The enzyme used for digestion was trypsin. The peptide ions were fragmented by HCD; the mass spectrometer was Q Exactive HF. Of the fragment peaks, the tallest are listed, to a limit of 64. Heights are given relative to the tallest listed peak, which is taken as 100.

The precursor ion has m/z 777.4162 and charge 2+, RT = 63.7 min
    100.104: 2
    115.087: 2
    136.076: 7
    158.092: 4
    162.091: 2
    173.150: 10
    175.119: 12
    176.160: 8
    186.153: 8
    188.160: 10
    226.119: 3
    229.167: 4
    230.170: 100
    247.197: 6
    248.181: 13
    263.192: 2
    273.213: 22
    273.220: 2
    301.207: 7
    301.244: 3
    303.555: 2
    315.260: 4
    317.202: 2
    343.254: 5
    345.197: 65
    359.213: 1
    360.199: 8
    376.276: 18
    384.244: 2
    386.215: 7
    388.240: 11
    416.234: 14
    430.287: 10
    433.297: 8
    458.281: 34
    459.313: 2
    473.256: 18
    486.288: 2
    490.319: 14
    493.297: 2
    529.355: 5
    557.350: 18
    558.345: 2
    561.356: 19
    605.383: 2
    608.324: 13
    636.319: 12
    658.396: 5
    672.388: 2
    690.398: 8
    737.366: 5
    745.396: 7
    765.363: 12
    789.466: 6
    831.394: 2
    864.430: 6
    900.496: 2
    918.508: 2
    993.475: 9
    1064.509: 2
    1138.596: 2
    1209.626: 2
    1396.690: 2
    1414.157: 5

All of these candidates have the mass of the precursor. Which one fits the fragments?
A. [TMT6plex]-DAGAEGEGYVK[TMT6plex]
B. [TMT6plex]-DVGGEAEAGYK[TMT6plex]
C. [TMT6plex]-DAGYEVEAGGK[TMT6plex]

It is C, [TMT6plex]-DAGYEVEAGGK[TMT6plex]. Tally of matched b and y ions: 6 for A, 3 for B and 17 for C.

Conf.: secure, 99%
Ion assignments:
376.276: y1
433.297: y2
490.319: y3
561.356: y4
690.398: y5
789.466: y6
918.508: y7
1138.596: y9
1209.626: y10
345.197: b1
416.234: b2
473.256: b3
636.319: b4
765.363: b5
864.430: b6
993.475: b7
1064.509: b8
672.388: y5-H2O
900.496: y7-H2O
317.202: a1
388.240: a2
608.324: a4
737.366: a5
136.076: imm. Y
230.170: tag ion